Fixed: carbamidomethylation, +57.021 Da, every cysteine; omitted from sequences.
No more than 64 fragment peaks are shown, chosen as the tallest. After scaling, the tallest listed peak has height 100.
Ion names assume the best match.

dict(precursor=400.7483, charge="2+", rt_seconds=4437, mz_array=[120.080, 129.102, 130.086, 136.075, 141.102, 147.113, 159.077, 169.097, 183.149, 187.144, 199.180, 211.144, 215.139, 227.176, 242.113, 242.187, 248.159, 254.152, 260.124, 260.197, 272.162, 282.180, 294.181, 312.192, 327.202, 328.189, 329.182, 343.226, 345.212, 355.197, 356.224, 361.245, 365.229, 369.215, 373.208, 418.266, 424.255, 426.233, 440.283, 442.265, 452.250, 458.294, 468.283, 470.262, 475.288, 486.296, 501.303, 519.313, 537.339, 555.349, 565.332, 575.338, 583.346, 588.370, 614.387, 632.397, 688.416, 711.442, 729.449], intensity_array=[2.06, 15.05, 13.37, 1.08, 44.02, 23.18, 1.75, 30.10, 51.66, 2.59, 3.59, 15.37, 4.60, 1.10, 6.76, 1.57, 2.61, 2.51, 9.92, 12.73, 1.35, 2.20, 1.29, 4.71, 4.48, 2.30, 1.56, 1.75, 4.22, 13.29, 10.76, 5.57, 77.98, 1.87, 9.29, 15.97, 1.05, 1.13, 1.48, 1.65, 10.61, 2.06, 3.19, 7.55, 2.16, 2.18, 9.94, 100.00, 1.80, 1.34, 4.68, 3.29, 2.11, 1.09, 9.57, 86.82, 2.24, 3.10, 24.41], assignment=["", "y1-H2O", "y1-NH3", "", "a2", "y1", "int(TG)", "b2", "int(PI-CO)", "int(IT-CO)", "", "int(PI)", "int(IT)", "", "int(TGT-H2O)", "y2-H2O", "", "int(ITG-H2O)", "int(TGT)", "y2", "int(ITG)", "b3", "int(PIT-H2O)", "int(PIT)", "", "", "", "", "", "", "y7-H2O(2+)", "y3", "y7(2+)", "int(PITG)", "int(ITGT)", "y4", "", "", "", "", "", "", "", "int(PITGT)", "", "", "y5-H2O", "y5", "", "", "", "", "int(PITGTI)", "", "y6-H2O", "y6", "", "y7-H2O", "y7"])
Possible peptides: {"APITGTIK": "99%"}
Modifications: none | Chemical formula: C36H65N9O11 | Calculated mass: 799.4804 Da | Bond coverage: 7 of 7 | Precursor neutral mass: 799.482 Da | Specificity: one end was not made by the enzyme

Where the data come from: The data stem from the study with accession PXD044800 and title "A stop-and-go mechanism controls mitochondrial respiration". Sample source (organism): Saccharomyces cerevisiae. The study asks how assembly of respiratory complex IV and ATP synthase (complex V) is coordinated in yeast mitochondria, identifying the protein Mra1 as a brake on complex IV assembly. Mitochondria from wild-type and knockout yeast were analysed by complexome profiling (blue-native gel slices) and by differential label-free proteomics of triplicate mitochondrial preparations. The sample: material: mitochondria. Digest: trypsin. Instrument: Orbitrap Exploris 480.